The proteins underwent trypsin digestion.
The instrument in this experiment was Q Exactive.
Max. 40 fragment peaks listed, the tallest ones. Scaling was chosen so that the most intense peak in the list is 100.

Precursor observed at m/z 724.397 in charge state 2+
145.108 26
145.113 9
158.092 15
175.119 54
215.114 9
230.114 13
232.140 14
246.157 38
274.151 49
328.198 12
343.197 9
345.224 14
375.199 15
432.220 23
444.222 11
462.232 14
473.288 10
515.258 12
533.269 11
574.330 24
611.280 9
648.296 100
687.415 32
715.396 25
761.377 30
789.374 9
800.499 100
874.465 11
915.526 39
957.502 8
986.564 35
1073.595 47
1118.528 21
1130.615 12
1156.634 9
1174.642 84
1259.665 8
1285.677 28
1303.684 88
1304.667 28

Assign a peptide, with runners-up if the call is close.
  (+144.10)-ETSADILTQIGR | 99%

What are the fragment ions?
175.119 [y1 +R]; 232.140 [y2 +G]; 345.224 [y3 +I]; 473.288 [y4 +Q]; 574.330 [y5 +T]; 687.415 [y6 +L]; 800.499 [y7 +I]; 915.526 [y8 +D]; 986.564 [y9 +A]; 1073.595 [y10 +S]; 1174.642 [y11 +T]; 274.151 [b1 +(+144.10)-E]; 375.199 [b2 +T]; 462.232 [b3 +S]; 533.269 [b4 +A]; 648.296 [b5 +D]; 761.377 [b6 +I]; 874.465 [b7 +L]; 158.092 [y1-17]; 215.114 [y2-17]; 328.198 [y3-17]; 1156.634 [y11-18]; 444.222 [b3-18]; 515.258 [b4-18]; 957.502 [b8-18]; 246.157 [a1]; 715.396 [parent-18^2]; 230.114 [internal TQ]; 343.197 [internal LTQ]; 145.108 [whole tag]

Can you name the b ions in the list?
b1, b2, b3, b4, b5, b6 and b7.

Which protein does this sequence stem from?
Voltage-gated monoatomic cation channel TMEM109 (Tmem109, Q3UBX0), residues 48 to 59.